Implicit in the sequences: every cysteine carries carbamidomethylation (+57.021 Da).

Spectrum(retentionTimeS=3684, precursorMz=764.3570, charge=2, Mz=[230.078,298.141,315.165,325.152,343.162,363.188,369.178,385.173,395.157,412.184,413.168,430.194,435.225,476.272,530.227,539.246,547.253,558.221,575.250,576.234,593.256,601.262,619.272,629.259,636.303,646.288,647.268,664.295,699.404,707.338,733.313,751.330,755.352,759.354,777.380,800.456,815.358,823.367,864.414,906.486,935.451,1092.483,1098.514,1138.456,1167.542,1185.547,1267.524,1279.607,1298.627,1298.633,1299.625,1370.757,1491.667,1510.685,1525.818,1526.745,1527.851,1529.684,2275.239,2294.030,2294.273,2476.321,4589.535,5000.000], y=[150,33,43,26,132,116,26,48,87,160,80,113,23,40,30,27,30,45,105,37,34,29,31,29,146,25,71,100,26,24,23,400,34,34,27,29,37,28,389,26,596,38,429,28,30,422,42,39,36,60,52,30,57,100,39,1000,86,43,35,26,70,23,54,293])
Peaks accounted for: 363.188 is y3; 476.272 is y4; 636.303 is y5; 751.330 is y6; 864.414 is y7; 935.451 is y8; 1098.514 is y9; 1185.547 is y10; 1298.627 is y11; 230.078 is b2; 343.162 is b3; 430.194 is b4; 593.256 is b5; 664.295 is b6; 777.380 is b7; 619.272 is y5-NH3; 733.313 is y6-H2O; 1167.542 is y10-H2O; 325.152 is b3-H2O; 412.184 is b4-H2O; 413.168 is b4-NH3; 575.250 is b5-H2O; 576.234 is b5-NH3; 646.288 is b6-H2O; 647.268 is b6-NH3; 315.165 is a3; 755.352 is parent-H2O^2; 435.225 is LSYA internal; 1299.625 is y11+i
Peptide: DNLSYALDCISEK, 0.65 / DNLSYAIDCISEK, 0.30
I/L variants: identical fragment masses.

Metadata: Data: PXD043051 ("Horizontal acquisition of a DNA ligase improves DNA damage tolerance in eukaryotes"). Sample: Adineta vaga. The sample: material: whole animal soluble protein extract. The peptides result from digestion with trypsin. Spectra from timsTOF Pro.